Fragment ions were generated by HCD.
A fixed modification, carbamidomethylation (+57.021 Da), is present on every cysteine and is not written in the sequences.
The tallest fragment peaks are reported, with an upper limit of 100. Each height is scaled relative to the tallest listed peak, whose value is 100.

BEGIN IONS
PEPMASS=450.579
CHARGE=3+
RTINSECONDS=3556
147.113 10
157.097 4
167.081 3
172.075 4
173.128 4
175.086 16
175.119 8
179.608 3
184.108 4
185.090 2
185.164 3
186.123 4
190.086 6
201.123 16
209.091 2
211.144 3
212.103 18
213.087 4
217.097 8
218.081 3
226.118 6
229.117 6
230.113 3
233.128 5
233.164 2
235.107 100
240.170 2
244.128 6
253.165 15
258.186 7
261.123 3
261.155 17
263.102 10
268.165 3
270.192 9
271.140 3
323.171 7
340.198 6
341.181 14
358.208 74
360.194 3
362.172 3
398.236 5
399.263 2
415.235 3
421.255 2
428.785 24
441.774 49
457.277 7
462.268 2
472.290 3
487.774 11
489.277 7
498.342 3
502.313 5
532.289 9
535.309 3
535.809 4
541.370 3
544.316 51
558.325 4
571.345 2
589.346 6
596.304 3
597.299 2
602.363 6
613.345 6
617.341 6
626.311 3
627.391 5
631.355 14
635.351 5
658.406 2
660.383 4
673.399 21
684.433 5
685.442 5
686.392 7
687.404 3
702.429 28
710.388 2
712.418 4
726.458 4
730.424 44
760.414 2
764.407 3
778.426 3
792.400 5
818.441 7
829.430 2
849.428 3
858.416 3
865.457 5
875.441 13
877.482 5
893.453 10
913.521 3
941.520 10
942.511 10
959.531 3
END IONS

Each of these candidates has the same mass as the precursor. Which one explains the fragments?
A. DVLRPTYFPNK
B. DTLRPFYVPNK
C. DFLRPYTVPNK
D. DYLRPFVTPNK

C
Count the b and y ions that match: 4 for A, 6 for B, 13 for C and 7 for D.

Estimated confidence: 99%
Matched peaks: 147.113 y(1) | 179.608 y(3) 2+ | 235.107 a(2) | 244.128 y(2)-NH3 | 261.155 y(2) | 263.102 b(2) | 340.198 y(3)-H2O | 341.181 y(3)-NH3 | 358.208 y(3) | 362.172 internal PYT | 457.277 y(4) | 487.774 y(8) 2+ | 532.289 b(4) | 535.309 y(9)-H2O 2+ | 535.809 y(9)-H2O 2+ iso1 | 544.316 y(9) 2+ | 558.325 y(5) | 764.407 a(6) | 792.400 b(6) | 818.441 y(7) | 865.457 a(7) | 875.441 b(7)-H2O | 893.453 b(7)